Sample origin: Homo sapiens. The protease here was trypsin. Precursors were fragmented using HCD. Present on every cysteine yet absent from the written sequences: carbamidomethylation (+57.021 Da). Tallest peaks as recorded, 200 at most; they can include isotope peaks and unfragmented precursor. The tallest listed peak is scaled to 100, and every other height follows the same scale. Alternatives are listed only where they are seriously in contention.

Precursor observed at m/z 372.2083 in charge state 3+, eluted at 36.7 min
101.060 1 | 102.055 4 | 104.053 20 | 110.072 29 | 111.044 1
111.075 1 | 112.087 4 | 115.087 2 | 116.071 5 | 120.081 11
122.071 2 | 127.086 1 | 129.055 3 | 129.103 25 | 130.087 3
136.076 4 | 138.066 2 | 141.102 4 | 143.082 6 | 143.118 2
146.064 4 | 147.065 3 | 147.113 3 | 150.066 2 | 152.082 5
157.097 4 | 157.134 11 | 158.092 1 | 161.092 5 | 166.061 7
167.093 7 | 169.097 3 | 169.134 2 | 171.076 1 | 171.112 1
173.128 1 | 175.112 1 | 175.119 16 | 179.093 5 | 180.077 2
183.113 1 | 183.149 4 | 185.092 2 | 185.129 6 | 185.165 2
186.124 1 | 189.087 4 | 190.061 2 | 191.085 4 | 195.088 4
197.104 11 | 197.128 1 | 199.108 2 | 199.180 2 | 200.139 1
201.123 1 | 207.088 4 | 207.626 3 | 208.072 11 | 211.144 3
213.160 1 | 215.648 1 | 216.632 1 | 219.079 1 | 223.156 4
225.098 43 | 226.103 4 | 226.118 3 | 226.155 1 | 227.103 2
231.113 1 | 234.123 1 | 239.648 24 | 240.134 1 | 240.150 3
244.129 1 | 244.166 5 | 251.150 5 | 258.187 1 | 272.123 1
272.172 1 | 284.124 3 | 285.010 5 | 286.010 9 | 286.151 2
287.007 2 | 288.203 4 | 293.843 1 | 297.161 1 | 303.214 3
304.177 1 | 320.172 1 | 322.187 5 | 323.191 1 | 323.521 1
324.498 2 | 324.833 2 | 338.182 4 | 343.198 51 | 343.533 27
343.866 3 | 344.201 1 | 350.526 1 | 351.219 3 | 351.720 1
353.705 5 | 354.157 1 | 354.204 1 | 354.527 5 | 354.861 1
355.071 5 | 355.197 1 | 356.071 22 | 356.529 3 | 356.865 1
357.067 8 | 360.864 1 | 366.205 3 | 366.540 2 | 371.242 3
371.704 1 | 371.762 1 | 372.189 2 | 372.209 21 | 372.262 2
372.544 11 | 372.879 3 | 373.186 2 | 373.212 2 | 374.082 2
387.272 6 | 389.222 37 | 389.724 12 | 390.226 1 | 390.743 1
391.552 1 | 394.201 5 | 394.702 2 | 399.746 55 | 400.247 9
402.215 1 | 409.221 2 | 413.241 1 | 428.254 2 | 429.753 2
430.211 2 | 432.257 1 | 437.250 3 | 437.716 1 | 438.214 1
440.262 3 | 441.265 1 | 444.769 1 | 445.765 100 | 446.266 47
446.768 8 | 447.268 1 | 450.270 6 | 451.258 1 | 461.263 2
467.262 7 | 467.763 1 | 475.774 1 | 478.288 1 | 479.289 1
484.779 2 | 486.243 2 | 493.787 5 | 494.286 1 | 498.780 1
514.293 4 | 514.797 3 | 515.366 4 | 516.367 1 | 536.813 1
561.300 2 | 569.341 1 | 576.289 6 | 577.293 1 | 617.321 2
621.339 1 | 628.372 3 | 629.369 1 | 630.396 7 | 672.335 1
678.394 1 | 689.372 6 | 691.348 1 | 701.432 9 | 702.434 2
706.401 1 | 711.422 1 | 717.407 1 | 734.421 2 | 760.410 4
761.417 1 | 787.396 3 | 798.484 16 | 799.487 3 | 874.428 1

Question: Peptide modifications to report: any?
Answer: No, none.

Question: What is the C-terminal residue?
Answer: R = arginine.

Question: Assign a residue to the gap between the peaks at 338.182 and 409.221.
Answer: They sit 71.039 apart, and that matches alanine (A) (residue mass 71.037).

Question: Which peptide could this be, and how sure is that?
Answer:
  SHLALDRFR: 0.99

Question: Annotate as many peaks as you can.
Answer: 110.072 -> imm H | 111.075 -> imm H isotope | 112.087 -> imm R-NH3 | 120.081 -> imm F | 158.092 -> y1-NH3 | 175.119 -> y1 | 197.104 -> a2 | 207.088 -> b2-H2O | 225.098 -> b2 | 226.103 -> b2 isotope | 239.648 -> y3 2+ | 240.150 -> y3 2+ isotope | 297.161 -> y4 2+ | 304.177 -> y2-H2O | 320.172 -> b3-H2O | 322.187 -> y2 | 323.191 -> y2 isotope | 338.182 -> b3 | 343.198 -> y8 3+ | 343.533 -> y8 3+ isotope | 343.866 -> y8 3+ 2nd isotope | 344.201 -> y8 3+ 3rd isotope | 353.705 -> y5 2+ | 354.204 -> y5 2+ isotope | 366.205 -> parent-H2O 3+ | 366.540 -> parent-H2O 3+ isotope | 372.209 -> parent 3+ | 372.544 -> parent 3+ isotope | 372.879 -> parent 3+ 2nd isotope | 373.212 -> parent 3+ 3rd isotope | 389.222 -> y6 2+ | 389.724 -> y6 2+ isotope | 390.226 -> y6 2+ 2nd isotope | 409.221 -> b4 | 413.241 -> int. LALD | 437.250 -> y7-NH3 2+ | 445.765 -> y7 2+ | 446.266 -> y7 2+ isotope | 446.768 -> y7 2+ 2nd isotope | 447.268 -> y7 2+ 3rd isotope | 461.263 -> y3-NH3 | 478.288 -> y3 | 514.293 -> y8 2+ | 514.797 -> y8 2+ isotope | 576.289 -> y4-NH3 | 577.293 -> y4-NH3 isotope | 689.372 -> y5-NH3 | 706.401 -> y5 | 760.410 -> y6-NH3 | 761.417 -> y6-NH3 isotope